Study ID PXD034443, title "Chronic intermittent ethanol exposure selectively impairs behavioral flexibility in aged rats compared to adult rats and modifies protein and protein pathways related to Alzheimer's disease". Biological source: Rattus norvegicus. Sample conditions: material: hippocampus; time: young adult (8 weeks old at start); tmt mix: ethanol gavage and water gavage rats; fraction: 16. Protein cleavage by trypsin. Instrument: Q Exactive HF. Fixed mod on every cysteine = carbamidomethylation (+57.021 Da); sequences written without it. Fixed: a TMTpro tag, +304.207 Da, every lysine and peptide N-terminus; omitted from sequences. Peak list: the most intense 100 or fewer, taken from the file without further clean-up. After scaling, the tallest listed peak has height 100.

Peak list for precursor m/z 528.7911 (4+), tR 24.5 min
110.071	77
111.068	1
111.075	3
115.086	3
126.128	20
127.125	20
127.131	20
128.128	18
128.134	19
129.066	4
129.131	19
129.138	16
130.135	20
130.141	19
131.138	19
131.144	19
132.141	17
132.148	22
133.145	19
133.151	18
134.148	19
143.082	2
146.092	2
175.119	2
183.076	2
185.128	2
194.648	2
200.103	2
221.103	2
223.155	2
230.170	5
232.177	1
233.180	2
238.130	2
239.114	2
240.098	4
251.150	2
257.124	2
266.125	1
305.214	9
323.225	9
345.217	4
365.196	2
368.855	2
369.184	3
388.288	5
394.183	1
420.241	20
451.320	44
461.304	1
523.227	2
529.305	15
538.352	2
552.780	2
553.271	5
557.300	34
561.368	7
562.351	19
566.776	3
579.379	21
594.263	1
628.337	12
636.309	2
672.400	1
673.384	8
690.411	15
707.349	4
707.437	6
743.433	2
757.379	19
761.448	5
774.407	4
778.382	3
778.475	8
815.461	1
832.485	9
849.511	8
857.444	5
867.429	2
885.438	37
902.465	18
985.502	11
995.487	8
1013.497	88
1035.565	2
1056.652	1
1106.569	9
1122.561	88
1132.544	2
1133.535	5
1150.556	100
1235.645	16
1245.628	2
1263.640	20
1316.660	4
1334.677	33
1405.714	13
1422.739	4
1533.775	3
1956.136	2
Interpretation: DHAEQQHIAAQQK (confidence 0.99)
Mods: only the fixed ones | Molecular formula: C78[13C]14H148N24[15N]4O28 | Theoretical neutral mass: 2111.1369 Da | Precursor error: -0.8 ppm | Matched intensity: 89% | Bonds covered: 12 of 12 | Species: Rattus norvegicus | Neutral mass: 2111.135 Da | Residues whose order the peaks leave open: none
Fragment annotation:
  110.071 imm H
  111.075 imm H M+1
  115.086 AA-28 internal
  126.128 reporter ion
  127.125 reporter ion
  127.131 reporter ion
  128.128 reporter ion
  128.134 reporter ion
  129.131 reporter ion
  129.138 reporter ion
  130.135 reporter ion
  130.141 reporter ion
  131.138 reporter ion
  131.144 reporter ion
  132.141 reporter ion
  132.148 reporter ion
  133.145 reporter ion
  133.151 reporter ion
  134.148 reporter ion
  143.082 AA internal
  185.128 IA internal
  200.103 AQ internal
  223.155 HI-28 internal
  238.130 QH-28 internal
  251.150 HI internal
  257.124 QQ internal
  266.125 QH internal
  305.214 whole tag
  394.183 QQH internal
  420.241 b1
  451.320 y1
  523.227 EQQH internal
  557.300 b2
  561.368 y2-18
  562.351 y2-17
  566.776 b7-18^2
  579.379 y2
  628.337 b3
  690.411 y3-17
  707.437 y3
  757.379 b4
  761.448 y4-17
  778.475 y4
  832.485 y5-17
  849.511 y5
  857.444 a5
  867.429 b5-18
  885.438 b5
  985.502 a6
  995.487 b6-18
  1013.497 b6
  1122.561 a7
  1132.544 b7-18
  1133.535 b7-17
  1150.556 b7
  1235.645 a8
  1245.628 b8-18
  1263.640 b8
  1316.660 b9-18
  1334.677 b9
  1405.714 b10
  1533.775 b11